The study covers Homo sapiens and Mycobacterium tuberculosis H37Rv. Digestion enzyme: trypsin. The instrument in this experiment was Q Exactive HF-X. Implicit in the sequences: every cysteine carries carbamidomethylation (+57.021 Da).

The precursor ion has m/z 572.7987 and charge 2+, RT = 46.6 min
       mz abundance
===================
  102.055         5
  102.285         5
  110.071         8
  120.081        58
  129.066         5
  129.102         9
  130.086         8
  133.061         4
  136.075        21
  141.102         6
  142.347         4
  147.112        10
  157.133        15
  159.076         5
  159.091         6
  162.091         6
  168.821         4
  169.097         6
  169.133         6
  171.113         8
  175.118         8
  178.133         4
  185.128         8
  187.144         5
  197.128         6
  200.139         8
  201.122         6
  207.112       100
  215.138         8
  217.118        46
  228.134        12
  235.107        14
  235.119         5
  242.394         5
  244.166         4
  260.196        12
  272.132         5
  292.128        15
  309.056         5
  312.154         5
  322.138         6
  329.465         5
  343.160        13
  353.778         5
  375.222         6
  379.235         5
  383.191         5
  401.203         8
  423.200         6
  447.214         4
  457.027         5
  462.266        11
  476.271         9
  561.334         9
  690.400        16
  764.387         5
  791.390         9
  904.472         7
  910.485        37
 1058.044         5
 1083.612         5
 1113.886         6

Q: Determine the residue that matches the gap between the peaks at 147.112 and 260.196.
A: Subtraction gives 113.084, which matches the residue mass of leucine or isoleucine (L/I) (113.084).

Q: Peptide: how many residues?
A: Number of residues: 10.

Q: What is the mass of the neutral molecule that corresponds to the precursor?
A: Subtract 1.00728 from the m/z and multiply the result by 2: 1143.583 Da.

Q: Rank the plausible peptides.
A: SFGYTLTDIK 99%

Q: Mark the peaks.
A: immonium F at 120.08 | y1-H2O at 129.10 | y1-NH3 at 130.09 | immonium Y at 136.08 | y1 at 147.11 | int(TL-CO) at 187.14 | int(TL-H2O) at 197.13 | a2 at 207.11 | int(TL) at 215.14 | b2 at 235.11 | y2 at 260.20 | b3 at 292.13 | int(GYT) at 322.14 | y3 at 375.22 | y4 at 476.27 | y6 at 690.40 | y8 at 910.49
Probable second peptide in the scan: HPDSDIFLDDVTVSR, charge 3, m/z 572.61; its peaks: y1 at 175.12 | b2 at 235.12 | y4 at 462.27 | y5 at 561.33 | y7 at 791.39 | y8 at 904.47